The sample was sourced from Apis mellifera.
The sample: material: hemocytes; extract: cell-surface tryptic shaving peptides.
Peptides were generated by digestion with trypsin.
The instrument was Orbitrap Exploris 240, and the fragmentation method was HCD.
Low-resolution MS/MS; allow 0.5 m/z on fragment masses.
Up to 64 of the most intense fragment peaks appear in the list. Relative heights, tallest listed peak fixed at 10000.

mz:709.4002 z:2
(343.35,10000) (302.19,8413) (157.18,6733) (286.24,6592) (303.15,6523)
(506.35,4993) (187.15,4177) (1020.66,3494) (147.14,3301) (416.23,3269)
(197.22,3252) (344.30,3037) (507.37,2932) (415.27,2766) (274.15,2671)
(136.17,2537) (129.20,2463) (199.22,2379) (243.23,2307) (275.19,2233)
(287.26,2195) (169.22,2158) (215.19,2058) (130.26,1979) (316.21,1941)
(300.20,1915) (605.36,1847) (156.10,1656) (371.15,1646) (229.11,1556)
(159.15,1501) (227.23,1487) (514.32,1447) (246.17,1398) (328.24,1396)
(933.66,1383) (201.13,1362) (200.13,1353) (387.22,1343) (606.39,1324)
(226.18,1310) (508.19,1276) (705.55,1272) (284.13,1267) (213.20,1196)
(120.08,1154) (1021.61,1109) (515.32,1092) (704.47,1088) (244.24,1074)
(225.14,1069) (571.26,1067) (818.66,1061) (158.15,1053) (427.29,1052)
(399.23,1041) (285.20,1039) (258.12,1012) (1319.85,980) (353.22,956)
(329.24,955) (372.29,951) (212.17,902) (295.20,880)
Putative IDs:
1. VGELSDLVVYPVK | high, 99%
Elemental formula: C66H108N14O20
Calculated mass: 1416.7864 Da
Error: -0.4 ppm
Explained intensity: 30%
From protein: Mitochondrial amidoxime reducing component 2 (LOC724919, A0A7M7MFW4)
Position in protein: 45-57
Protein's organism: Apis mellifera
Measured neutral mass: 1416.786 Da
Order not fixed by the main ion series: V1-G2, S5-L7
Peak identities:
343.35 y3
157.18 b2
286.24 b3
506.35 y4
147.14 y1
136.17 Imm-Y
129.20 a2 or y1-H2O
605.36 y5
246.17 y2
704.47 y6
399.23 b4
258.12 a3